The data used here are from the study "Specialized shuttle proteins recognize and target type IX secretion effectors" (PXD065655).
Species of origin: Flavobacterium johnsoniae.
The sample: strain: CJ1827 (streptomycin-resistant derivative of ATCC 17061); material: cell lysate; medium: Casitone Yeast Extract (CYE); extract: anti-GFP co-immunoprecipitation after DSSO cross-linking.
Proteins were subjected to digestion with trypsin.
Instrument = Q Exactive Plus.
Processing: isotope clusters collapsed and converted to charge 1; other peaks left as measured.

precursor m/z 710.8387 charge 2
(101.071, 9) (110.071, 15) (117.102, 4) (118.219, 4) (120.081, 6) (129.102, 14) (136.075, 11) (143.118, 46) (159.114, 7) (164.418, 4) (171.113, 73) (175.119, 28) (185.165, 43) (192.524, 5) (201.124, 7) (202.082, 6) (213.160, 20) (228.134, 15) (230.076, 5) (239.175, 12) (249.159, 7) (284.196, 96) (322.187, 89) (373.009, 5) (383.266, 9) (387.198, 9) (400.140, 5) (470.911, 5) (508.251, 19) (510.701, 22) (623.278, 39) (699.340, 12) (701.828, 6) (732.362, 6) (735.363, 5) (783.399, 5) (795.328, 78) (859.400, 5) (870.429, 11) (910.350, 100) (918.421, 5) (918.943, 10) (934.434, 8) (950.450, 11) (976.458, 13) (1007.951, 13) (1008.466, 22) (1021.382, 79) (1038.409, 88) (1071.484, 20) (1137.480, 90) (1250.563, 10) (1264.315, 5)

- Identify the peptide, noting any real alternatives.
  - AVIVQDGDDADFR, 99%

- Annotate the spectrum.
  910.350 is y8; 284.196 is b3; 1137.480 is y10; 322.187 is y2; 1038.409 is y9; 1021.382 is y9-NH3; 795.328 is y7; 171.113 is b2; 143.118 is a2; 185.165 is internal VI-CO; 623.278 is y5; 175.119 is y1; 510.701 is y9-H2O 2+; 213.160 is internal VI; 508.251 is y4; 228.134 is internal VQ; 1250.563 is y11; 101.071 is imm Q; 383.266 is b4; 701.828 is p-H2O 2+; 120.081 is imm F